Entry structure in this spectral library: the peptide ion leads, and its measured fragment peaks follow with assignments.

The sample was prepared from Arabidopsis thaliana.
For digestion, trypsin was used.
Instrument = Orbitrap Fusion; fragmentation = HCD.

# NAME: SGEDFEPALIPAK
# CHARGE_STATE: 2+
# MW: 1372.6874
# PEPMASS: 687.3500
M/Z	RelativeIntensity	Ion
94.111	44
102.054	128	immonium E
112.666	47
114.135	50
120.081	112	immonium F
130.890	57
136.075	82
145.060	123	b2
147.113	146	y1
159.089	64
169.097	126	int. PA
181.096	125
181.634	315
187.071	91	int. GE
195.039	64
198.410	69
199.070	80
201.533	77
218.149	140	y2
239.626	71
258.653	69
274.103	132	b3
282.181	188	int. PAL
302.098	99	int. GED
315.203	999	y3
322.521	69
367.269	96
389.131	153	b4
395.266	156	int. PALI
428.285	132	y4
508.217	89
669.835	92
678.836	193	precursor-NH3 2+
709.462	407	y7
710.463	528
755.444	362
839.513	129
986.565	85
1101.600	117
1141.572	75
Probability: 0.99